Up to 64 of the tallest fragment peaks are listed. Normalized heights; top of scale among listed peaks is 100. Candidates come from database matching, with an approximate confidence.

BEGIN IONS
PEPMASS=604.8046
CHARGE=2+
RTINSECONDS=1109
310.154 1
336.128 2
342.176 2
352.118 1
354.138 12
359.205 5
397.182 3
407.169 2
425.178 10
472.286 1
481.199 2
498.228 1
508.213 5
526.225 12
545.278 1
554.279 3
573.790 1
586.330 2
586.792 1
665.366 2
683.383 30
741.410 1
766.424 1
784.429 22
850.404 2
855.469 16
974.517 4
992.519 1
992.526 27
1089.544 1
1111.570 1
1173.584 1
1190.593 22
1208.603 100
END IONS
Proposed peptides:
- TDHATPNLPSR [0.99]
Error: +0.1 ppm | Share of listed intensity explained: 89% | Bond coverage: 8 of 10 | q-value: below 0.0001 | From protein: Bleomycin resistance protein (CCNA_02873, A0A0H3CA71) | Position in protein: 2-12 | Residues the ladder does not order: P9-R11
Annotation:
b(3)-H2O	336.128
y(3)-NH3	342.176
b(3)	354.138
y(3)	359.205
a(4)	397.182
b(4)-H2O	407.169
b(4)	425.178
y(4)	472.286
a(5)	498.228
b(5)-H2O	508.213
b(5)	526.225
y(10)-H2O^2	545.278
y(10)^2	554.279
y(5)	586.330
y(6)-H2O	665.366
y(6)	683.383
y(7)-H2O	766.424
y(7)	784.429
b(8)	850.404
y(8)	855.469
y(9)-H2O	974.517
y(9)	992.526
y(10)-H2O	1089.544
precursor	1208.603

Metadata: The specimen is from Caulobacter vibrioides NA1000. The sample: strain: NA1000; material: whole cells. The proteins had been digested by trypsin. Instrument = timsTOF Pro.